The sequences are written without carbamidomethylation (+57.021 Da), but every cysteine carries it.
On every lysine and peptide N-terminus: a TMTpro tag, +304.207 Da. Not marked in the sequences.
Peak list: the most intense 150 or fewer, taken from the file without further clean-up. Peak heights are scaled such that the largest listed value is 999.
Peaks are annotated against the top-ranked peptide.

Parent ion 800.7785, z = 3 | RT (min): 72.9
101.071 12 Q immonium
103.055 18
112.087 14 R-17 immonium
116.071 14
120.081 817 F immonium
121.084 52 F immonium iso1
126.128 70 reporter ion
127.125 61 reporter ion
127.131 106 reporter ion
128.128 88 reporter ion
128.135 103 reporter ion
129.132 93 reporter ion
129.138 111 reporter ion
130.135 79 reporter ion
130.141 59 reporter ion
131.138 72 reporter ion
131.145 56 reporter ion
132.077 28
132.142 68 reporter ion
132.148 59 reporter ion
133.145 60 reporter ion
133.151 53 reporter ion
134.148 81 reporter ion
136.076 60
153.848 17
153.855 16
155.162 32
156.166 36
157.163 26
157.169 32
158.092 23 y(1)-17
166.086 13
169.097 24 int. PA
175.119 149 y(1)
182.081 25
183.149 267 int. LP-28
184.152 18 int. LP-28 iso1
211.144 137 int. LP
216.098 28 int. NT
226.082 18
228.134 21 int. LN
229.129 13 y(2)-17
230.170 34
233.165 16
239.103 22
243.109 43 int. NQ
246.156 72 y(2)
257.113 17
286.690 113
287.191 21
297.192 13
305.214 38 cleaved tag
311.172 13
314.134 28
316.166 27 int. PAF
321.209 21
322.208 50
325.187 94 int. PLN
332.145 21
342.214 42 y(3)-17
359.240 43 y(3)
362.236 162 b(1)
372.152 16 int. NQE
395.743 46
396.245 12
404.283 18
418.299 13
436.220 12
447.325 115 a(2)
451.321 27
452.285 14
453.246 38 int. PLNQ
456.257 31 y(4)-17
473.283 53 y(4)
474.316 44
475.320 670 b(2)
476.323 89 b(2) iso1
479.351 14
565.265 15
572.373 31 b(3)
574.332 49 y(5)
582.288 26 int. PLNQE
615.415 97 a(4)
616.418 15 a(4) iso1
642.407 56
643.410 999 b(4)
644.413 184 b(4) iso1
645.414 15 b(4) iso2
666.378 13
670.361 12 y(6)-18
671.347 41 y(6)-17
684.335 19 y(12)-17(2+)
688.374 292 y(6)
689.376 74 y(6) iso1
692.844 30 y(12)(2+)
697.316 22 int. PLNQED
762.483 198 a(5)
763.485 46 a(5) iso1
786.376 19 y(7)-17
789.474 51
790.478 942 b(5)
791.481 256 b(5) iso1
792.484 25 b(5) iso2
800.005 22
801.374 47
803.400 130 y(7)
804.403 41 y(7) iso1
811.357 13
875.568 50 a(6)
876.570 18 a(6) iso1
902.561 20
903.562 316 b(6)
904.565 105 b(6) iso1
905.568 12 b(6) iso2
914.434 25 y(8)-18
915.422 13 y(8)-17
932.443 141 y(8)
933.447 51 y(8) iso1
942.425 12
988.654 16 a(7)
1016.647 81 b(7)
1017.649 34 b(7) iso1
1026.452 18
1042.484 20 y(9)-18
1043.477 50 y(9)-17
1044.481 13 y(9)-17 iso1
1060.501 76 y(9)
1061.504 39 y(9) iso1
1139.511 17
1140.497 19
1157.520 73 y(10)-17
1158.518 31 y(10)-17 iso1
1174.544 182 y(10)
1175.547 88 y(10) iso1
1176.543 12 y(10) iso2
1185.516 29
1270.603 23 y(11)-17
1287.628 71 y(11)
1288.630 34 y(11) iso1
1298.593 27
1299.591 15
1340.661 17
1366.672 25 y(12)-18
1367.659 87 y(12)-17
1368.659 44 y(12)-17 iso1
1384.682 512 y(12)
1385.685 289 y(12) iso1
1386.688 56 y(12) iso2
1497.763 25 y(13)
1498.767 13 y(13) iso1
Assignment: GLPAFLLPLNQEDNTNLAR [almost certain, 99%]
Modified residues: only the fixed ones
Molecular formula: C101[13C]7H175N27[15N]2O32
Precursor mass error: +0.1 ppm
Matched intensity: 89%
Taxon: Homo sapiens
Precursor neutral mass: 2399.314 Da

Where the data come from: Source species: Homo sapiens. Proteolysis: trypsin. These are HCD spectra acquired on Q Exactive.